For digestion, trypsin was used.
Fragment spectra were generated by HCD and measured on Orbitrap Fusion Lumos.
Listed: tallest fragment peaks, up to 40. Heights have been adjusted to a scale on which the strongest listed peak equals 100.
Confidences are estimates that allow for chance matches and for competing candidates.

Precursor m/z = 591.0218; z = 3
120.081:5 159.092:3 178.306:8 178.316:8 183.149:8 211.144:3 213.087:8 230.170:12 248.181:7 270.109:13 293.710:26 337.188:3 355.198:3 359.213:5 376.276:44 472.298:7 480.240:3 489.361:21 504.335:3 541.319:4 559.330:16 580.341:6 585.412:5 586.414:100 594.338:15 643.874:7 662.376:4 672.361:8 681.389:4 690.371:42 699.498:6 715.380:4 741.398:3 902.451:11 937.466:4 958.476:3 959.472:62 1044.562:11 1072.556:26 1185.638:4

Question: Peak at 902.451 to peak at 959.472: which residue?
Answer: The two peaks differ by 57.021; this matches glycine (G), residue mass 57.021.

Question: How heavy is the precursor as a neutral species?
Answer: 1770.044 Da [(m/z − 1.00728) × 3].

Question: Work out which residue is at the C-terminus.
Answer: Lysine (K)

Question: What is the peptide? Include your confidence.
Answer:
* [TMT6plex]-EISMPN[Deamidated]GLLPLK[TMT6plex]: highly likely

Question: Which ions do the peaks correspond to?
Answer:
- y1, 376.276
- y2, 489.361
- y3, 586.414
- y3++, 293.710
- y4, 699.498
- b1, 359.213
- b2, 472.298
- b3, 559.330
- b4, 690.371
- b6, 902.451
- b7, 959.472
- b8, 1072.556
- b9, 1185.638
- b3-H2O, 541.319
- b4-H2O, 672.361
- a4, 662.376
- a8, 1044.562
- LP-CO internal, 183.149
- LP internal, 211.144
- PN[Deamidated] internal, 213.087
- PN[Deamidated]G internal, 270.109
- whole tag, 230.170

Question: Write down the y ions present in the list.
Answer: y1, y2, y3 and y4.

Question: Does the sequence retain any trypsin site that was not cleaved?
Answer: No missed cleavages.

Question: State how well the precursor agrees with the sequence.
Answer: Using the theoretical m/z of 591.0195, one obtains an error of +3.9 ppm.

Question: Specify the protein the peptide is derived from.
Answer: (thale cress) hypothetical protein (AT9943_LOCUS759, A0A5S9TFP6), residues 31 to 42; it is shared, with other genes numbering 2.